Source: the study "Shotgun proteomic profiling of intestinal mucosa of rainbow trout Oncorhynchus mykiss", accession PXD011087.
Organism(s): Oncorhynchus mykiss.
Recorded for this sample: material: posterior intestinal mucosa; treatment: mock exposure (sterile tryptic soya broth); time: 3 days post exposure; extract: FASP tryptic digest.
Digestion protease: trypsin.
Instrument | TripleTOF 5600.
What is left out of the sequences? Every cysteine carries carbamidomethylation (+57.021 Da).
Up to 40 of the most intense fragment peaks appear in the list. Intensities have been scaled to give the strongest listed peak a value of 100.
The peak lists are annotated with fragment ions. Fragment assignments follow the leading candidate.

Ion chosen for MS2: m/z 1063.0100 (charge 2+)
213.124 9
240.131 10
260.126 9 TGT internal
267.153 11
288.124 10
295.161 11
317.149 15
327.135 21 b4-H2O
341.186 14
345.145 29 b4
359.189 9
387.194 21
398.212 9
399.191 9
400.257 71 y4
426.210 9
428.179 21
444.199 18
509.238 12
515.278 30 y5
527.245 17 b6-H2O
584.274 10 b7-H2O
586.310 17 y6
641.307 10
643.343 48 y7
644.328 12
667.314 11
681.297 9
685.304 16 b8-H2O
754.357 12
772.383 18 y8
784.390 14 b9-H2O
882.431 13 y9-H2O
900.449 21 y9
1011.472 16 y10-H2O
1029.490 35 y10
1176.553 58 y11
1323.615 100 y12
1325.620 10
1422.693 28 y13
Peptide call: GTGEVTGTVFFEQEGADGPVK
Certainty: almost certain, 99%
Mods: none
Mass error: +2.0 ppm
Share of listed intensity explained: 69%
Bond coverage: 11 of 20
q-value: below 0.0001
Neutral mass: 2124.005 Da